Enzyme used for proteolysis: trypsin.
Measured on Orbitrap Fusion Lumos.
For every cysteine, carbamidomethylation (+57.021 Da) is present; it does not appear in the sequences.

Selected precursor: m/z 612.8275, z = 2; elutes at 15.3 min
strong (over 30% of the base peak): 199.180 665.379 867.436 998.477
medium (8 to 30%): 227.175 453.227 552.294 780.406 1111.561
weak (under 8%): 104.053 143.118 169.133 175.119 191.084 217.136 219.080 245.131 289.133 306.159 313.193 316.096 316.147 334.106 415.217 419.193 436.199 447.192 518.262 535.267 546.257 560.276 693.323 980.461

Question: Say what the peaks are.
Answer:
175.119: y1 +R
306.159: y2 +M
453.227: y3 +F
552.294: y4 +V
665.379: y5 +I
780.406: y6 +D
867.436: y7 +S
998.477: y8 +M
1111.561: y9 +L
227.175: b2 +LL
560.276: b5 +MSD
289.133: y2-17
436.199: y3-17
535.267: y4-17
980.461: y8-18
199.180: a2
191.084: int MS-28
217.136: int LM-28
219.080: int MS
245.131: int LM
316.096: int MSD-18
316.147: int SDI
334.106: int MSD
415.217: int SDIV
447.192: int LMSD
104.053: imm M

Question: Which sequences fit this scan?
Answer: LLMSDIVFMR (0.99)

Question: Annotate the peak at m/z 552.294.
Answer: What appears at m/z 552.294 is y4, namely the last 4 residues (VFMR), charge 1+.

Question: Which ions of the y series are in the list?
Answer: y1, y2, y3, y4, y5, y6, y7, y8 and y9.